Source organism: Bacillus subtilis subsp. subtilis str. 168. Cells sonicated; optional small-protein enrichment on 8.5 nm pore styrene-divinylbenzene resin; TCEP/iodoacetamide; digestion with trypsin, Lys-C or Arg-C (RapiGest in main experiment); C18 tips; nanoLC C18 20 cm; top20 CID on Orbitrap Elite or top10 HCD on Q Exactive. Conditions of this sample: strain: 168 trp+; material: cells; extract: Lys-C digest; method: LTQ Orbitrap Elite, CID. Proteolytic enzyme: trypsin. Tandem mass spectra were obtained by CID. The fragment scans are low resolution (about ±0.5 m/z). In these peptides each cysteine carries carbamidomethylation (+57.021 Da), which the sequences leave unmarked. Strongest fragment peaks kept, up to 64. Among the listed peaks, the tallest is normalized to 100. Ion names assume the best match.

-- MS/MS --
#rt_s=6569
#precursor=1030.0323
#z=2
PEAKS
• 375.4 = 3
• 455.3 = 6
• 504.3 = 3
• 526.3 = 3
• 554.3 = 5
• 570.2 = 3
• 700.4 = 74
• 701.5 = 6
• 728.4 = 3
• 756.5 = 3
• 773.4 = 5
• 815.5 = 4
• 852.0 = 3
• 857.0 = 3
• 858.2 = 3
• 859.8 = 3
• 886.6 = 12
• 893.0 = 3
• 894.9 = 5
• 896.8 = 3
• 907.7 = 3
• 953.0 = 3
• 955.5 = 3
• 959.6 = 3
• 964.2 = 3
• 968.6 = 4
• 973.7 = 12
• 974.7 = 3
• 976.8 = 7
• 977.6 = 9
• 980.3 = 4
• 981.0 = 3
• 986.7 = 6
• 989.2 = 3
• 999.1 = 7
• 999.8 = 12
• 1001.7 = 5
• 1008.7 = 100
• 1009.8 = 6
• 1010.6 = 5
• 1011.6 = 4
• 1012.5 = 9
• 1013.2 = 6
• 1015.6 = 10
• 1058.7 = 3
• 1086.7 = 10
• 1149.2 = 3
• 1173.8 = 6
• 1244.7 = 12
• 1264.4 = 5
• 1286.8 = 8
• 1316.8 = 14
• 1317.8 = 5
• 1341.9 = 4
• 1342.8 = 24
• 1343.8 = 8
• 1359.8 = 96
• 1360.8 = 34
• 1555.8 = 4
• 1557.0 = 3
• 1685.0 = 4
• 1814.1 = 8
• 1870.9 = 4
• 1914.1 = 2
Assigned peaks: y3 (375.4); y4 (504.3); y6 (700.4); y6 M+1 (701.5); b7-NH3 (756.5); b7 (773.4); y7 (815.5); y8 or b8 (886.6); y9 or b9 (973.7); y18^2+ (980.3); a10 (1058.7); y10 or b10 (1086.7); b12 (1244.7); y12 (1286.8); b13-H2O (1341.9); b13-NH3 (1342.8); b13-NH3 M+1 (1343.8); b13 (1359.8); b13 M+1 (1360.8); b16 (1685.0); b17 (1814.1)
Hits:
- [Carbamyl]-GIGNTMRISLSADPVEEVK [0.85]
Modifications: carbamylation on the N-terminus
Intensity explained: 53%
Cleavages seen: 7 of 18
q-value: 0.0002
Protein: 4-hydroxy-3-methylbut-2-en-1-yl diphosphate synthase (flavodoxin) (ispG, P54482)
Position in protein: 231-249
Protein's organism: Bacillus subtilis
Residues the ladder does not order: I2-R7, I8-A12, P14-V15, V18-K19